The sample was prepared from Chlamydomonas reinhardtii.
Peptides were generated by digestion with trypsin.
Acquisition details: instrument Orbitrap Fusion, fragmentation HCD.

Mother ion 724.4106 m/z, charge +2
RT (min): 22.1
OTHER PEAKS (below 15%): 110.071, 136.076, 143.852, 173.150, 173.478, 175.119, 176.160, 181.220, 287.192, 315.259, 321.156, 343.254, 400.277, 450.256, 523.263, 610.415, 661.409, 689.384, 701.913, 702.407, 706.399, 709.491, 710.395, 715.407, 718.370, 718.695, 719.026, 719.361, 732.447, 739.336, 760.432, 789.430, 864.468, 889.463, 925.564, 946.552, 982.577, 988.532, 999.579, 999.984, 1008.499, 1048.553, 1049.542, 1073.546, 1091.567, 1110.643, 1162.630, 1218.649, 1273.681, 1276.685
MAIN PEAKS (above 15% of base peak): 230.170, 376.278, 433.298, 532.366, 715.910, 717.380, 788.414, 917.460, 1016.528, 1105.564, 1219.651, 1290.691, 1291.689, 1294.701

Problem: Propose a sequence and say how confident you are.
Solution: [TMT6plex]-LGPLVSEGQYR [0.99]

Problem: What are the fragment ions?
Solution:
230.17,whole tag
1105.56,y10
715.91,precursor-17(2+)
343.25,b1
315.26,a1
523.26,y4
175.12,y1
709.49,b5
1048.55,y9
400.28,b2
1273.68,b10
925.56,b7
739.34,y6
610.42,b4
715.41,precursor-18(2+)
136.08,Y immonium
1110.64,b9
982.58,b8
321.16,y2-17

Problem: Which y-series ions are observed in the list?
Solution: y1, y4, y6, y9 and y10.

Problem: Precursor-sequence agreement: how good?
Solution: Expected m/z 724.4090; deviation +2.3 ppm.

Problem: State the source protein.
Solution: Aldehyde dehydrogenase domain-containing protein (CHLRE_13g605650v5, A8JAX9), residues 332 to 342.

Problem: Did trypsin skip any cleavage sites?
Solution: No missed sites.